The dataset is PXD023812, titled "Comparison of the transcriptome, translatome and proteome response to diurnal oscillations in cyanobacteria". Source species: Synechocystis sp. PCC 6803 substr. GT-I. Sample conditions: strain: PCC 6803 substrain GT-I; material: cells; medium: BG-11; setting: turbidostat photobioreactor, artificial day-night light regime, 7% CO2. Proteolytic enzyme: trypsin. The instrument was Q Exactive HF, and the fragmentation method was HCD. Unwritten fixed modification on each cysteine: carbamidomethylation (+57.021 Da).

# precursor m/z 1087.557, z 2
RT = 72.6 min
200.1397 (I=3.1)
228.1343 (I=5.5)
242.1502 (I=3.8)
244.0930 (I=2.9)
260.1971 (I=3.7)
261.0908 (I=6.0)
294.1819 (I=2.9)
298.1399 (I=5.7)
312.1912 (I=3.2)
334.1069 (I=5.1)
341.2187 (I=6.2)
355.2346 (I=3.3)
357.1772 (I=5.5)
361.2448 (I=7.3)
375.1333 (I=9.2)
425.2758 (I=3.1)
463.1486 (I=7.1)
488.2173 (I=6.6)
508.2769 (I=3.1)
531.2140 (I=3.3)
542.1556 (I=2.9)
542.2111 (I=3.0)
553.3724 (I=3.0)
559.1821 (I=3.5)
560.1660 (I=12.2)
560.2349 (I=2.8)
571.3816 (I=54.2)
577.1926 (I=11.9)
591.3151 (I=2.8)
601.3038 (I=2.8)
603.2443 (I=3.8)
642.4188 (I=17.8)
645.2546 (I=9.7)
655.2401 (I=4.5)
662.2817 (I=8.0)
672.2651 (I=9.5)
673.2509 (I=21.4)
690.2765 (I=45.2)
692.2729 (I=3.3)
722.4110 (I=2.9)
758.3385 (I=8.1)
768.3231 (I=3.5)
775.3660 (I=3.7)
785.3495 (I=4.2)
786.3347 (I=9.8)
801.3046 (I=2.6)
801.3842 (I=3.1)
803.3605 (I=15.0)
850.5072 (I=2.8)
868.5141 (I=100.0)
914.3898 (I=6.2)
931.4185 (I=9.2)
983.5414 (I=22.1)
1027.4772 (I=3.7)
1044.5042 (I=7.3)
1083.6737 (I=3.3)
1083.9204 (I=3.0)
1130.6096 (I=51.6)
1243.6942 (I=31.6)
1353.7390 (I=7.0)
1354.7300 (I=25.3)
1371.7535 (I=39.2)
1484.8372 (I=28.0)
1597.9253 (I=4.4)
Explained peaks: 260.20 y2 +IK; 361.24 y3 +T; 571.38 y5 +PL; 642.42 y6 +A; 868.51 y8 +PE; 983.54 y9 +D; 1130.61 y10 +F; 1243.69 y11 +I; 1371.75 y12 +Q; 1484.84 y13 +I; 1597.93 y14 +L; 334.11 b3 +SDM; 463.15 b4 +E; 577.19 b5 +N; 690.28 b6 +L; 803.36 b7 +I; 931.42 b8 +Q; 1044.50 b9 +I; 553.37 y5-H2O; 850.51 y8-H2O; 1353.74 y12-H2O; 1354.73 y12-NH3; 559.18 b5-H2O; 560.17 b5-NH3; 672.27 b6-H2O; 673.25 b6-NH3; 785.35 b7-H2O; 786.33 b7-NH3; 914.39 b8-NH3; 1027.48 b9-NH3; 662.28 a6; 775.37 a7; 200.14 internal NL-CO; 228.13 internal NL; 242.15 internal IQ; 244.09 internal EN; 261.09 internal ME; 294.18 internal PLT-H2O; 298.14 internal PEA; 312.19 internal PLT; 341.22 internal NLI; 355.23 internal LIQ; 357.18 internal ENL; 375.13 internal MEN; 425.28 internal PLTI; 488.22 internal MENL; 508.28 internal PEAPL
Best match: SDMENLIQIFDPEAPLTIK (very high)
Modifications: none
Formula: C97H156N22O32S
Calculated monoisotopic mass: 2173.0977 Da
Intensity explained: 91%
Cleavages seen: 13 of 18
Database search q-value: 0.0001
Source protein: Trigger factor (tig, Q55511)
Protein's organism: Synechocystis sp.
Order taken from the database: S1-M3, P12-E13, P15-L16, I18-K19